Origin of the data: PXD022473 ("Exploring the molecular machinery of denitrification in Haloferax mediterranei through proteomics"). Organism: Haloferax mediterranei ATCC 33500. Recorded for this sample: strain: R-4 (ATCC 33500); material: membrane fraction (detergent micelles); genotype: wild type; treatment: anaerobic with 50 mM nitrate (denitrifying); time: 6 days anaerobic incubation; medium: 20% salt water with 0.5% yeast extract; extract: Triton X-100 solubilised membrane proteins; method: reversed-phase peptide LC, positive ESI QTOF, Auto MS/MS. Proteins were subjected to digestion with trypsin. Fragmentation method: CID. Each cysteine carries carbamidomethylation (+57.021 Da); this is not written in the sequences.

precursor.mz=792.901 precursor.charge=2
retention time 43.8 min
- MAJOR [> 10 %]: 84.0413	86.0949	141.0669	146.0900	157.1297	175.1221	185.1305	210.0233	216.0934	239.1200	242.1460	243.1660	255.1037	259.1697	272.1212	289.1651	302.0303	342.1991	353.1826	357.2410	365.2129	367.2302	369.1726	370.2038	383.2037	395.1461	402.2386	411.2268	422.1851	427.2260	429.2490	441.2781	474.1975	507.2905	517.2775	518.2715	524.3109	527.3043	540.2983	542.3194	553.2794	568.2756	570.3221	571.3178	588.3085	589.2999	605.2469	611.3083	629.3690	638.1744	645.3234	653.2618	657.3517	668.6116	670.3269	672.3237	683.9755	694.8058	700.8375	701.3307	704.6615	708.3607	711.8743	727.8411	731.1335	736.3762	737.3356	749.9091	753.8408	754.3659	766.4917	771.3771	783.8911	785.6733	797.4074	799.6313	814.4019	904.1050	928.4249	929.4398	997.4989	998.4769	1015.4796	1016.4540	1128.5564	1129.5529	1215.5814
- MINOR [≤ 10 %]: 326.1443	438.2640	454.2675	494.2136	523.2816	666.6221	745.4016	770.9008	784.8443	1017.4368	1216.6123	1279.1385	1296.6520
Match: LAGQSISNPEADINR (confidence 99%)
Formula: C65H109N21O25 | Monoisotopic mass: 1583.7903 Da | Share of listed intensity explained: 40% | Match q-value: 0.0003 | Organism: Haloferax mediterranei
Marked peaks:
L/I immonium: 86.09
y1: 175.12
b2: 185.13
b3: 242.15
y2: 289.17
b4-NH3: 353.18
b4: 370.20
y3: 402.24
y4: 517.28
b6: 570.32
y5: 588.31
b7: 657.35
y12++: 672.32
y13++: 700.84
y14-NH3++: 727.84
b8-NH3: 754.37
p-H2O++: 783.89
y7: 814.40
b10: 997.50
y9: 1015.48
y10: 1128.56
y10 iso1: 1129.55
y11: 1215.58
b13: 1296.65